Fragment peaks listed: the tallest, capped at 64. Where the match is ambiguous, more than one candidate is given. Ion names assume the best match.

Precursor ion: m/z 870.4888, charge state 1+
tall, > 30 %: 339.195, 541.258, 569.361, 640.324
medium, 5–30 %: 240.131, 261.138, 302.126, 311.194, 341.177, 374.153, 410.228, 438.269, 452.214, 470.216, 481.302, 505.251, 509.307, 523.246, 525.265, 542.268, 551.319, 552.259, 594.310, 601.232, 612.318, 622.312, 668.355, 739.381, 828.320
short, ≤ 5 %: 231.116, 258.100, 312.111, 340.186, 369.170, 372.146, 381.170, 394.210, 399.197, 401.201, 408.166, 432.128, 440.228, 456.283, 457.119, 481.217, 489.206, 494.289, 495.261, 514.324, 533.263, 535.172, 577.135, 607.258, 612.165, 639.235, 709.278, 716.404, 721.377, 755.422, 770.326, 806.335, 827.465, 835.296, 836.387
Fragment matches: 640.32 = b7; 541.26 = b6; 569.36 = y6; 339.20 = internal PAAV; 438.27 = internal PAAVV; 470.22 = b5; 622.31 = b7-18; 240.13 = internal APA; 302.13 = b3; 452.21 = b5-18; 523.25 = b6-18; 542.27 = b6 iso1; 739.38 = b8; 399.20 = b4; 721.38 = b8-18; 381.17 = b4-18; 369.17 = internal EAPA
Top hit: TEAPAAVVI
Confidence in the match: near certain, 99%
Lower-ranked matches: none
Modifications: none
Formula: C39H67N9O13
Calculated mass: 869.4858 Da
Mass error: -5.0 ppm
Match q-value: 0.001
From protein: rRNA methyltransferase 3, mitochondrial (MRM3, Q9HC36)
Protein positions: 347-355
Organism: Homo sapiens
Measured neutral mass: 869.482 Da

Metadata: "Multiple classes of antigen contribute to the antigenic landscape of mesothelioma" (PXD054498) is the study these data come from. The sample derives from Homo sapiens. The sample: material: pleural effusion cells; clinical group: epithelioid malignant pleural mesothelioma; extract: HLA class I peptides (W6/32 immunoprecipitation). The peptides under study were measured in the absence of a protease digestion step. Acquisition was done on Bruker Daltonics timsTOF series.